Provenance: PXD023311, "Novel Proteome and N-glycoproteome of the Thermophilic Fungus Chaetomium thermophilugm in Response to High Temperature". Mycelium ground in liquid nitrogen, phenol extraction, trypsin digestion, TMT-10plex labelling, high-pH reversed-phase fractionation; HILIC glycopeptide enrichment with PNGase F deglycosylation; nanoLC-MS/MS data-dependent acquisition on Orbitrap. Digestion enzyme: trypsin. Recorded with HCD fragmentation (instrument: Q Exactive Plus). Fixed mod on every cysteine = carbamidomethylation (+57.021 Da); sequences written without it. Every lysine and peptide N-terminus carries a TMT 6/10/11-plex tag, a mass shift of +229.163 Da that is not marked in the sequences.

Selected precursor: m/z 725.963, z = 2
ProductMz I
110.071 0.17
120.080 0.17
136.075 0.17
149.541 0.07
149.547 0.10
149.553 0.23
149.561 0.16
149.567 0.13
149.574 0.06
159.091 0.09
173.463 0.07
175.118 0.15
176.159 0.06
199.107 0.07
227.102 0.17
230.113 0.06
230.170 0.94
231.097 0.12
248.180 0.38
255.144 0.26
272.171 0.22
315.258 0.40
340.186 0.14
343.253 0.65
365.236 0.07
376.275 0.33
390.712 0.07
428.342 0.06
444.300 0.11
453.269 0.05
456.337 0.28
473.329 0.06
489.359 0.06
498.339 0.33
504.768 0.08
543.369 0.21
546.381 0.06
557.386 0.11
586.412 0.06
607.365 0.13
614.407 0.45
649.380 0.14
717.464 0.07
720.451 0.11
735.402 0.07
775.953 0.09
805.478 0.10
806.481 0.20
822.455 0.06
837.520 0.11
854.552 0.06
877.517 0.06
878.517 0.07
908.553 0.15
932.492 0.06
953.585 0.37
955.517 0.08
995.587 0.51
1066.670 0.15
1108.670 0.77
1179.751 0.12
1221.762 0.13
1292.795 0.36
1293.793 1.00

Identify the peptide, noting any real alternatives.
{"IISAIPEIIPR": "99%"}

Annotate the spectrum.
[(230.170, "intact tag"), (1108.670, "y10"), (343.253, "b1"), (995.587, "y9"), (614.407, "b4"), (315.258, "a1"), (953.585, "b7"), (498.339, "y4"), (456.337, "b2"), (255.144, "y2-NH3"), (272.171, "y2"), (543.369, "b3"), (227.102, "internal-PE"), (1066.670, "b8"), (908.553, "y8"), (175.118, "y1"), (340.186, "internal-IPE"), (1179.751, "b9"), (837.520, "y7"), (199.107, "internal-PE-CO"), (428.342, "a2"), (586.412, "a4"), (453.269, "internal-IPEI")]

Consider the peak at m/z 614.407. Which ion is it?
m/z 614.407 is assigned as b4, that is, the first 4 residues (IISA), charge 1+.

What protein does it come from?
Allantoinase-like protein (CTHT_0016720, G0S2C2, Chaetomium thermophilum), residues 45 to 55.

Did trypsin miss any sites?
It has none.